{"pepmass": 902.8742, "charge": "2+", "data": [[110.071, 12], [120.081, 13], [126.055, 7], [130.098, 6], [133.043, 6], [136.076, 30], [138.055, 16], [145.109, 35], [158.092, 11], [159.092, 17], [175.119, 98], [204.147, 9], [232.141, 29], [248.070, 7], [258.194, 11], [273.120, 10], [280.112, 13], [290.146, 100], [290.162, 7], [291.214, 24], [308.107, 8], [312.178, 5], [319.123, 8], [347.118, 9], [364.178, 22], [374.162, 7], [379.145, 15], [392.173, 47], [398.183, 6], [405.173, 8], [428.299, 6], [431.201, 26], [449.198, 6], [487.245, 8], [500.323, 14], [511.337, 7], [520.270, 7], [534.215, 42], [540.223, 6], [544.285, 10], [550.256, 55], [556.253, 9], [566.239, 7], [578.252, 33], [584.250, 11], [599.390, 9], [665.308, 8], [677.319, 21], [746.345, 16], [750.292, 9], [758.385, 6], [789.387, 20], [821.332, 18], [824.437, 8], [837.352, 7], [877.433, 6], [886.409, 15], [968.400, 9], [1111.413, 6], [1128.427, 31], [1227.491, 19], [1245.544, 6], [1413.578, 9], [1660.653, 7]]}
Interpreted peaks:
- 175.119: y1
- 290.146: y2
- 405.173: y3
- 534.215: y4
- 750.292: y6
- 821.332: y7
- 968.400: y8
- 1128.427: y9
- 1227.491: y10
- 1413.578: y11
- 232.141: b1
- 392.173: b2
- 578.252: b3
- 677.319: b4
- 837.352: b5
- 158.092: y1-NH3
- 273.120: y2-NH3
- 1111.413: y9-NH3
- 374.162: b2-H2O
- 204.147: a1
- 364.178: a2
- 550.256: a3
- 280.112: internal-C(+57.02)F-CO
- 308.107: internal-C(+57.02)F
- 319.123: internal-C(+57.02)W-CO
- 347.118: internal-C(+57.02)W
- 379.145: internal-C(+57.02)FA
- 120.081: imm(F)
- 133.043: imm(C(cam))
- 159.092: imm(W)
- 145.109: tag ion
Best candidate: (+144.10)-SC(+57.02)WVC(+57.02)FATDEDDR
ID confidence: 0.99
Modifications: an iTRAQ 4-plex tag on the N-terminus, carbamidomethylation on C2 and carbamidomethylation on C5; Chemical formula: C72[13C]3H109N20[15N]O27S2; Precursor error: +1.3 ppm; Intensity explained: 68%; Bonds covered: 11 of 12; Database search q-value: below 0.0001; Protein match: E3 ubiquitin-protein ligase MARCHF5 (Marchf5, Q3KNM2); Protein positions: 13-25; Organism: Mus musculus; Observed mass: 1803.734 Da; Stretches of unproven order: T8-D9

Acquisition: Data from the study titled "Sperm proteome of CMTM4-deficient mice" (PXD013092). Organism: Mus musculus. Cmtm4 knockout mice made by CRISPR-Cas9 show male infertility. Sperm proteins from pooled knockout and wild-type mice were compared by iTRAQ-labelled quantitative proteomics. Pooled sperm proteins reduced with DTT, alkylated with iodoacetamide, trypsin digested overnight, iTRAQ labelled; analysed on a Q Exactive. Sample conditions: material: sperm; itraq mix: Cmtm4 knockout and wild type. Proteins were subjected to digestion with trypsin. Which instrument? Q Exactive.